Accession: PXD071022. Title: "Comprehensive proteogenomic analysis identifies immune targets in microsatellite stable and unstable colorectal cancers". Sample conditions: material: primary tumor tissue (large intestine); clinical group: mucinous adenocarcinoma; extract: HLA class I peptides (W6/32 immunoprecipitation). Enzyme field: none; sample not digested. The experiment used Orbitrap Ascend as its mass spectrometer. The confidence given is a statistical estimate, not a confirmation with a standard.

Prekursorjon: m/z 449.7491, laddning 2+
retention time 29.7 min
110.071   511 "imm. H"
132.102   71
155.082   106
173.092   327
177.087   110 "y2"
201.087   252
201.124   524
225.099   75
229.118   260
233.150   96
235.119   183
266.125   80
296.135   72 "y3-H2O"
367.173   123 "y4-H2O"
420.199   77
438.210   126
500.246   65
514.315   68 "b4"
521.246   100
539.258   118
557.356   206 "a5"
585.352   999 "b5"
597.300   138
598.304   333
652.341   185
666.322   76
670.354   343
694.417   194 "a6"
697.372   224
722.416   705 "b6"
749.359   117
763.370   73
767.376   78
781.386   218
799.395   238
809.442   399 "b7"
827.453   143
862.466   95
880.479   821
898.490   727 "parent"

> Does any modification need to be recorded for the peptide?
No.

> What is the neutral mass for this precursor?
Subtract 1.00728 from the m/z and multiply the result by 2: 897.484 Da.

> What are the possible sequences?
RPFLAHSA, probability 98%

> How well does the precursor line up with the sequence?
The calculated m/z equals 449.7483; accordingly, the error equals +1.7 ppm.

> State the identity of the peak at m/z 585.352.
For m/z 585.352, the assignment is b5: the first 5 residues (RPFLA), charge 1+.

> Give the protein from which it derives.
Dual specificity protein phosphatase 4 (DUSP4, Q13115), residues 51 to 58.